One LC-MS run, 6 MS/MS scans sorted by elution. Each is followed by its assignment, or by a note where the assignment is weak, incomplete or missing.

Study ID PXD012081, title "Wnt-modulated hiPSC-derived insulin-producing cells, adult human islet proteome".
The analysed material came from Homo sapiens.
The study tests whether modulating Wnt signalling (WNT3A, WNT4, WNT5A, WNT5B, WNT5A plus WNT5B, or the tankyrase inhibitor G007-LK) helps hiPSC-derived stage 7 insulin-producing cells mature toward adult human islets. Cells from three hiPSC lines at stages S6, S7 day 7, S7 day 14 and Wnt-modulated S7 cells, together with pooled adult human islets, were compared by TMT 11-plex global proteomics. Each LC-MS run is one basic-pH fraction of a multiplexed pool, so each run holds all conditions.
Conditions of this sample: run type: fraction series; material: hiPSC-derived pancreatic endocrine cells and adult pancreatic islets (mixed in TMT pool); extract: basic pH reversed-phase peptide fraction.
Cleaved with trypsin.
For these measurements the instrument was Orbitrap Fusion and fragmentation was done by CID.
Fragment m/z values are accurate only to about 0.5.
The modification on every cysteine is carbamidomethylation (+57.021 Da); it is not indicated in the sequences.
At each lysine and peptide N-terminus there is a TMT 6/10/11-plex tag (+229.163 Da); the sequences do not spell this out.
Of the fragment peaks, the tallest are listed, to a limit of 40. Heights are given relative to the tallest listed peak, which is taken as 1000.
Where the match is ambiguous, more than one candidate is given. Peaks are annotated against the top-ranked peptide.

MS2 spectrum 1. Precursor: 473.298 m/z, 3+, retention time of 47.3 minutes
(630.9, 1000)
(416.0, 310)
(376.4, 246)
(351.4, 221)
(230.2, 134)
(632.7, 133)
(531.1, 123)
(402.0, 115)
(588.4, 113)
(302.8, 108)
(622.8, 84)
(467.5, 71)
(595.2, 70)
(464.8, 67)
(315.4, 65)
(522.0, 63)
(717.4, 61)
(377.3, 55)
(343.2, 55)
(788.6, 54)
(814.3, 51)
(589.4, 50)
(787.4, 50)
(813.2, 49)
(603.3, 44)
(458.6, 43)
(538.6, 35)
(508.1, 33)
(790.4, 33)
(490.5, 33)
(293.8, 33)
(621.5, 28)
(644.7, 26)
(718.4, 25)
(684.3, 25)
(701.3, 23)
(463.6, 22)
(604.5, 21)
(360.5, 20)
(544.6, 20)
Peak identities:
- 376.4: y1
- 416.0: y5^2+
- 588.4: b4
- 522.0: b8^2+
- 377.3: y1 M+1
Peptide: SATVQINVK
Probability correct: 75%
Alternatives: LSRDELVK (confidence 10%); something else (confidence 15%)
More than one peptide fits the precursor and some of the fragments.

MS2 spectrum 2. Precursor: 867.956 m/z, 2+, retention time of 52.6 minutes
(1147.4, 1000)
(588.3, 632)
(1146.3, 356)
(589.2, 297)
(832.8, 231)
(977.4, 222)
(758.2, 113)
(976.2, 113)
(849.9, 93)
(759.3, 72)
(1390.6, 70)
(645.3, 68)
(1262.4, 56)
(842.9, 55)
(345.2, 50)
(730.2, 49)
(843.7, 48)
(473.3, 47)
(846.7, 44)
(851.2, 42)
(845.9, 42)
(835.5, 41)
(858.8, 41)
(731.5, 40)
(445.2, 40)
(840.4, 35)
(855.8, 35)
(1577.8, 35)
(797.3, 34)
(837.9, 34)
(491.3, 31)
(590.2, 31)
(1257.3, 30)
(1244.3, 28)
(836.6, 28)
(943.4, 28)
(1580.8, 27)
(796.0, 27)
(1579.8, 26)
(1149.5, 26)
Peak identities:
- 1147.4: y8
- 1262.4: y9
- 588.3: b3
- 1146.3: b8
- 1244.3: y9-H2O
- 445.2: a2
- 858.8: parent-H2O^2+
Peptide: NEDNSLEDKGR
Probability correct: 85%
Alternatives: something else (confidence 15%)
Modified residues: only the fixed ones
Taxon: Homo sapiens

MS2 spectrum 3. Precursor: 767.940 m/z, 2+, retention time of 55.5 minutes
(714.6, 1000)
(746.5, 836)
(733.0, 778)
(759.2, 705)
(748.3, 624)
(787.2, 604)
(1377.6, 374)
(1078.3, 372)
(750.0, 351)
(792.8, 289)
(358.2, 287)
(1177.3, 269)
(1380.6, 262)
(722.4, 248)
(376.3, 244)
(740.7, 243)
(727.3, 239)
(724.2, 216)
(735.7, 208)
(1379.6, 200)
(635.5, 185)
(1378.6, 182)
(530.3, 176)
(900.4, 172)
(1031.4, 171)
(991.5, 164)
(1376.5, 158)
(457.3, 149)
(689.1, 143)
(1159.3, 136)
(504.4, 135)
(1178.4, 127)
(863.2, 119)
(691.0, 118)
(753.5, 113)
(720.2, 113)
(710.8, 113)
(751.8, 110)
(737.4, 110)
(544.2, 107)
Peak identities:
- 376.3: y1
- 504.4: y2
- 635.5: y3
- 748.3: y4
- 863.2: y5
- 991.5: y6
- 1078.3: y7
- 1177.3: y8
- 457.3: b2
- 544.2: b3
- 787.2: b5
- 900.4: b6
- 1031.4: b7
- 1159.3: b8
- 358.2: b1 or y1-H2O
- 759.2: parent-H2O^2+
- 1178.4: y8 M+1
Peptide: QVSQDLMQK
Probability correct: 99%
Alternatives: none found
Modified residues: only the fixed ones
Taxon: Homo sapiens

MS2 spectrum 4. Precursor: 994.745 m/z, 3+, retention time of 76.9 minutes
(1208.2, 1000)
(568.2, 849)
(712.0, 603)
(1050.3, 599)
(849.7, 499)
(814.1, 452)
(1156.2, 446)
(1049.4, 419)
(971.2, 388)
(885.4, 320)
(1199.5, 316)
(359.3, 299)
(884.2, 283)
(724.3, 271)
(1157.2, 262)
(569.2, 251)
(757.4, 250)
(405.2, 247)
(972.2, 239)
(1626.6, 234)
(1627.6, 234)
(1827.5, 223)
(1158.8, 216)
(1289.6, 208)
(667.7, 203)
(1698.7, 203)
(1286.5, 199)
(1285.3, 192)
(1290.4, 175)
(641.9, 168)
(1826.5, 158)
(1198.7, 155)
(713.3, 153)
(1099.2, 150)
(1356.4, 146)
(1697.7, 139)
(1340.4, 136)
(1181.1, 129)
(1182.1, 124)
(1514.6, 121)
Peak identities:
- 405.2: y3
- 568.2: y4
- 724.3: y6
- 884.2: y7
- 971.2: y8
- 1099.2: y9
- 1285.3: y11
- 1356.4: y12
- 359.3: b1
- 641.9: b9^2+
- 757.4: b11^2+
- 1626.6: b12
- 814.1: b12^2+
- 1697.7: b13
- 849.7: b13^2+
- 1826.5: b14
- 1158.8: b19^2+
- 1208.2: b20^2+
- 1289.6: b21^2+
- 1340.4: b22^2+
- 1050.3: b7 or b17^2+
- 569.2: y4 M+1
- 972.2: y8 M+1
- 1627.6: b12 M+1
Peptide: EPGCGCCMTCALAEGQSCGVYTER
Probability correct: 99%
Alternatives: none found
Modified residues: only the fixed ones
Taxon: Homo sapiens

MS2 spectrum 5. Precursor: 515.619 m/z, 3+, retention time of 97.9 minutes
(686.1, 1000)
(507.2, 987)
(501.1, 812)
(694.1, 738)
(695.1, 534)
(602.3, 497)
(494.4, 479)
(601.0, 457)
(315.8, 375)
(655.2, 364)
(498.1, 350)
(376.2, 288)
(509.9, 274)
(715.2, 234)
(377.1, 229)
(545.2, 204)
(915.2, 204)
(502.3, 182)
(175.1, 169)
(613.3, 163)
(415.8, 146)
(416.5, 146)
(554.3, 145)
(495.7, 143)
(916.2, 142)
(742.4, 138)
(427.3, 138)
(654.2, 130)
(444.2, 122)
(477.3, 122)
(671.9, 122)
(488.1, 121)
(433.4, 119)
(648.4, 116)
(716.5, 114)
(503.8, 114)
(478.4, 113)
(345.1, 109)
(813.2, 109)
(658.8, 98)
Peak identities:
- 175.1: y1
- 444.2: y3
- 315.8: y4^2+
- 415.8: y6^2+
- 501.1: y8^2+
- 601.0: y10^2+
- 345.1: b1
- 545.2: b3
- 602.3: b4
- 715.2: b5
- 686.1: b10^2+
- 427.3: y3-NH3
- 613.3: y4-NH3
- 742.4: y5-NH3
- 509.9: parent-H2O^3+
Peptide: DAEGIAEWLRR
Probability correct: 99%
Alternatives: none found
Modified residues: only the fixed ones
Taxon: Homo sapiens

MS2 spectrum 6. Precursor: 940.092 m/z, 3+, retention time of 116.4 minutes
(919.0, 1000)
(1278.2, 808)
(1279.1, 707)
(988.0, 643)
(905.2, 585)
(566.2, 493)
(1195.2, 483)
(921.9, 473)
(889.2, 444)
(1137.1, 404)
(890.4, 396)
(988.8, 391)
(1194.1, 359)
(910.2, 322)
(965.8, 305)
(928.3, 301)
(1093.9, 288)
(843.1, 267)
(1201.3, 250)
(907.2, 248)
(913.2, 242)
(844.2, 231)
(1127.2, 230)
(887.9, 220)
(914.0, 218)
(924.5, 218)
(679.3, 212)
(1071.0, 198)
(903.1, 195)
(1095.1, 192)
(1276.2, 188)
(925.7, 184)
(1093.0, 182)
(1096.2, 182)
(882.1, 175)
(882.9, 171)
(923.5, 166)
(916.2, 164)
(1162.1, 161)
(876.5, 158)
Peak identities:
- 566.2: y4
- 679.3: y5
- 889.2: y7
- 965.8: b16^2+
- 1127.2: b19^2+
- 903.1: y16-H2O^2+
Peptide: EDSSYANVQDGFNGDTPLICACR
Probability correct: 90%
Alternatives: none found
Modified residues: only the fixed ones
Taxon: Homo sapiens